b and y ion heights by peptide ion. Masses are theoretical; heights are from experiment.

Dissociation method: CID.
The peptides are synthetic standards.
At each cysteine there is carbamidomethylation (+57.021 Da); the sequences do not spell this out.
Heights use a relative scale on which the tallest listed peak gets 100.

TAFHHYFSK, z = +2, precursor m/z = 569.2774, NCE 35
173.092 <3> b2
234.145 <12> y2
320.160 <3> b3
381.213 <16> y3
409.701 <29> y6²⁺
452.709 <3> b7²⁺
457.219 <16> b4
483.235 <100> y7²⁺
496.225 <6> b8²⁺
518.754 <20> y8²⁺
544.277 <30> y4
594.278 <12> b5
681.336 <56> y5
757.342 <17> b6
818.394 <36> y6
904.410 <23> b7
965.463 <17> y7
991.442 <11> b8

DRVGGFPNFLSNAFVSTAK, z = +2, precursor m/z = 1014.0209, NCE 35
319.198 <2> y3
371.204 <2> b3
406.230 <11> y4
428.225 <2> b4
485.247 <2> b5
505.298 <6> y5
519.285 <2> y10²⁺
552.285 <1> b10²⁺
632.315 <12> b6
652.366 <6> y6
688.341 <20> b13²⁺
698.367 <2> y13²⁺
723.404 <6> y7
729.368 <2> b7
761.875 <6> b14²⁺
800.412 <2> y15²⁺
811.410 <7> b15²⁺
837.446 <5> y8
843.411 <6> b8
878.457 <3> y17²⁺
905.450 <2> b17²⁺
924.479 <13> y9
940.968 <4> b18²⁺
956.507 <100> y18²⁺
990.479 <12> b9
1037.563 <6> y10
1103.563 <19> b10
1184.631 <3> y11
1190.595 <6> b11
1304.638 <9> b12
1375.675 <13> b13
1395.727 <16> y13
1522.744 <14> b14
1621.812 <21> b15
1656.838 <1> y16
1708.844 <6> b16
1755.906 <2> y17
1809.892 <5> b17
1880.929 <4> b18

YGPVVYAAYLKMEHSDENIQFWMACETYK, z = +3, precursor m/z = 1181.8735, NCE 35
411.224 <3> y3
417.213 <2> b4
516.282 <9> b5
540.266 <3> y4
613.334 <1> b11²⁺
618.265 <1> y9²⁺
679.345 <6> b6
682.294 <2> y10²⁺
700.297 <8> y5
738.836 <2> y11²⁺
743.376 <2> b13²⁺
750.382 <5> b7
771.334 <17> y6
795.858 <1> y12²⁺
811.905 <3> b14²⁺
821.419 <8> b8
855.421 <3> b15²⁺
860.379 <3> y13²⁺
902.375 <18> y7
912.935 <15> b16²⁺
917.892 <5> y14²⁺
961.408 <6> y15²⁺
977.456 <11> b17²⁺
984.483 <7> b9
1029.938 <6> y16²⁺
1034.478 <15> b18²⁺
1088.454 <37> y8
1091.020 <38> b19²⁺
1094.459 <7> y17²⁺
1097.567 <12> b10
1155.049 <28> b20²⁺
1159.979 <24> y18²⁺
1224.027 <14> y19²⁺
1225.662 <6> b11
1228.583 <22> b21²⁺
1235.522 <35> y9
1280.569 <12> y20²⁺
1321.623 <15> b22²⁺
1356.702 <3> b12
1362.101 <22> y21²⁺
1363.581 <43> y10
1387.143 <13> b23²⁺
1397.619 <27> y22²⁺
1422.662 <11> b24²⁺
1433.138 <28> y23²⁺
1476.665 <11> y11
1485.745 <9> b13
1502.677 <7> b25²⁺
1514.669 <100> y24²⁺
1564.203 <34> y25²⁺
1567.198 <9> b26²⁺
1590.708 <10> y12
1613.738 <8> y26²⁺
1617.722 <5> b27²⁺
1622.804 <3> b14
1662.264 <1> y27²⁺
1690.775 <1> y28²⁺
1699.254 <5> b28²⁺
1709.836 <2> b15
1719.750 <6> y13
1834.777 <2> y14
1921.810 <6> y15

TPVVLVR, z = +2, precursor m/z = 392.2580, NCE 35
175.119 <11> y1
199.108 <24> b2
274.187 <10> y2
293.208 <11> y5²⁺
298.176 <23> b3
341.734 <100> y6²⁺
387.271 <36> y3
397.245 <2> b4
486.340 <55> y4
510.329 <5> b5
585.408 <59> y5
609.397 <2> b6
682.461 <5> y6

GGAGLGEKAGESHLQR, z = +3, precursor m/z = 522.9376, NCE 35
175.119 <1> y1
186.087 <1> b3
243.109 <5> b4
277.164 <4> y4²⁺
303.178 <4> y2
320.680 <14> y5²⁺
356.193 <5> b5
385.201 <2> y6²⁺
413.214 <3> b6
416.262 <12> y3
449.230 <5> y8²⁺
507.746 <3> b12²⁺
513.278 <14> y9²⁺
553.320 <5> y4
576.276 <6> b13²⁺
577.799 <7> y10²⁺
606.310 <100> y11²⁺
632.818 <3> b14²⁺
640.353 <5> y5
662.852 <21> y12²⁺
670.352 <2> b8
691.363 <39> y13²⁺
696.847 <3> b15²⁺
726.881 <7> y14²⁺
741.389 <1> b9
769.395 <1> y6
826.417 <4> y7
897.454 <4> y8
927.453 <6> b11
1014.485 <1> b12

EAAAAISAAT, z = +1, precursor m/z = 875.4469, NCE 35
343.161 <1> b4
414.198 <3> b5
462.256 <19> y5
527.282 <18> b6
604.330 <1> y7
614.314 <10> b7
675.367 <3> y8
685.352 <37> b8
746.404 <3> y9
756.389 <100> b9